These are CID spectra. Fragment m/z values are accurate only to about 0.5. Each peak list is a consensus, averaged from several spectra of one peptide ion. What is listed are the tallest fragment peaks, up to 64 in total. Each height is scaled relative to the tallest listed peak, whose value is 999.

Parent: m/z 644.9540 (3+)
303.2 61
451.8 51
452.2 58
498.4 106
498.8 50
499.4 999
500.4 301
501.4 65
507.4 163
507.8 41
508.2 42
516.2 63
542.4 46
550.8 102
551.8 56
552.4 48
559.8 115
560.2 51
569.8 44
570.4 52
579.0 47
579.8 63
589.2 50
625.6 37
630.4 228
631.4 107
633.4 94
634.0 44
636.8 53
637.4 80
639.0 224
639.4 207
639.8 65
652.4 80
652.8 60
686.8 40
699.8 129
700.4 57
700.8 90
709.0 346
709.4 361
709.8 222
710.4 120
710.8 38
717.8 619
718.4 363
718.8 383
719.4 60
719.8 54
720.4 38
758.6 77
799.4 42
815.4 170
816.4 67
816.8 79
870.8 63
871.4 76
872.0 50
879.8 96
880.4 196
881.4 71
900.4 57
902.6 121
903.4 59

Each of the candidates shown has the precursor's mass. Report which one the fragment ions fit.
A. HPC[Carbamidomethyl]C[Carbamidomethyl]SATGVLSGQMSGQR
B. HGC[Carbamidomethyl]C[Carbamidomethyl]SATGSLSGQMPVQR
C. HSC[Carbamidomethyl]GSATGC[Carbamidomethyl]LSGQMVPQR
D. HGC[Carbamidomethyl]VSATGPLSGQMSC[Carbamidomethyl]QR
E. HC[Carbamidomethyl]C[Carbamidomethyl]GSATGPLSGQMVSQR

The answer is HGC[Carbamidomethyl]C[Carbamidomethyl]SATGSLSGQMPVQR, option B.

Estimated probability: 0.99
Assigned peaks: y2 303.2 | y4 499.4 | y4 isotope 500.4 | b10-H2O++ 507.4 | b11-H2O++ 550.8 | b11++ 559.8 | y5 630.4 | y5 isotope 631.4 | precursor-H2O+++ 639.0 | b13++ 652.4 | b14-H2O++ 709.0 | b14++ 717.8 | y6 758.6 | y7 815.4 | y7 isotope 816.4 | b17++ 879.8 | y8 902.6 | y8 isotope 903.4